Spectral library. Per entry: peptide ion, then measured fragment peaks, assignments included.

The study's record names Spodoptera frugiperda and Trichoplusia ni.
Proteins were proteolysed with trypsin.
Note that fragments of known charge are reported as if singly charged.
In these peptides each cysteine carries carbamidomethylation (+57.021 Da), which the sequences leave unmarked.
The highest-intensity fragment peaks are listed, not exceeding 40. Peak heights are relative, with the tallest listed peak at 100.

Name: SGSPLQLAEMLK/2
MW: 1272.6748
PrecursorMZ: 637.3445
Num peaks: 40
129.102 3 y1-H2O
130.087 3 y1-NH3
145.061 8 b2
147.112 10 y1
183.149 23 int. PL-CO
185.092 2 int. SP
186.088 2
187.072 2
188.070 6
204.098 3 a3
205.097 2
211.144 12 int. PL
232.092 11 b3
238.063 2
260.198 8 y2
280.165 12
311.136 2 b4-H2O
329.147 2 b4
332.129 2 int. AEM
339.204 14 int. PLQ
391.237 10 y3
425.204 3
426.235 2 int. SPLQ
442.231 3 b5
513.289 2 y9-NH3^2+
520.284 10 y4
522.823 2
556.318 8 y10-H2O^2+
565.318 6 y10^2+
591.319 25 y5
652.368 9 int. PLQLAE
704.403 39 y6
783.412 6
814.442 3 y7-H2O
815.435 22 y7-NH3
832.284 2
832.461 60 y7
945.542 37 y8
1042.596 100 y9
1129.653 2
Assignment confidence: confident, 99%

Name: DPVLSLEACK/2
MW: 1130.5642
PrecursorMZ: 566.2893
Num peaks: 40
129.102 8 y1-H2O
136.076 10
147.113 15 y1
157.134 10
169.133 10
173.128 13
175.119 14
178.211 10
185.092 23 a2
197.129 10
201.123 11
213.087 28 b2
215.139 5
222.095 5
228.135 21
235.108 11
267.117 21
290.146 21
294.145 5 b3-H2O
307.145 18 y2
311.172 39
312.155 44 b3
329.180 17
377.204 16
378.182 19 y3
410.240 14
476.271 9
507.225 12 y4
620.309 11 y5
705.378 77
707.339 85 y6
804.445 35
820.425 82 y7
905.495 100
919.496 30 y8
1018.575 8
1158.522 14
1273.552 7
1402.586 50
1565.650 47
Assignment confidence: confident, 99%

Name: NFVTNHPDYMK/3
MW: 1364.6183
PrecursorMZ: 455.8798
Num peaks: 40
120.081 56 F immonium
129.103 20 y1-H2O
130.065 5
130.086 16 y1-NH3
136.076 5 Y immonium
147.113 25 y1
169.097 5
175.086 14
175.120 24
178.236 9
183.056 11
217.098 12
219.149 6
234.124 50 a2
239.163 6
246.128 6
252.109 6 int. NH
257.129 20
262.119 5 b2
271.178 12
278.154 6 y2
282.182 5
299.137 21
325.115 6
327.151 6 y5^2+
353.158 14 int. TNH
376.149 19 int. PDY
439.271 20
441.219 20 y3
556.243 5 y4
565.237 6
637.332 12
653.297 100 y5
776.354 14
790.357 31 y6
827.366 5
909.481 7
988.422 18 y8-NH3
1005.450 72 y8
1104.518 28 y9
Assignment confidence: confident, 99%

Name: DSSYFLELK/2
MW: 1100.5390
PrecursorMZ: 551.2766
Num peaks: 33
120.081 15 F immonium
120.173 5
126.756 5
129.102 8 y1-H2O
130.050 10
130.086 9 y1-NH3
132.654 6
134.500 6
136.076 50 Y immonium
147.113 17 y1
147.412 43
148.048 6
161.768 7
169.756 8
173.056 7
175.072 70 a2
185.055 17 b2-H2O
203.067 17 b2
216.101 7
223.107 14
229.343 7
260.197 44 y2
272.087 32 b3-H2O
371.229 14 y3-H2O
389.238 13 y3
390.206 13
436.232 10
502.321 26 y4
649.391 100 y5
786.479 11
812.457 73 y6
874.472 10
899.484 84 y7
Assignment confidence: confident, 99%

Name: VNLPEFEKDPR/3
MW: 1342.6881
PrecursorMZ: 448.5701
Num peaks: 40
120.081 4 F immonium
129.103 10
149.045 5
151.042 4
157.097 9
159.092 4
167.055 4
169.097 4
175.119 8 y1
197.093 5 b2-NH3
200.140 8
211.144 4
214.118 12 b2
227.102 5
272.172 100 y2
285.156 16
290.132 15
312.191 5
342.019 4
343.017 7
344.015 23
360.030 14
361.027 28
362.026 68
363.165 4
374.173 5 int. PEF
421.255 4
432.086 11
479.263 5
503.217 4 int. PEFE
520.242 4 int. FEKD
580.310 26
728.326 8
746.336 21 int. PEFEKD
748.369 4
766.385 22
859.418 6
956.434 9
973.458 6
1017.502 9 y8
Assignment confidence: confident, 99%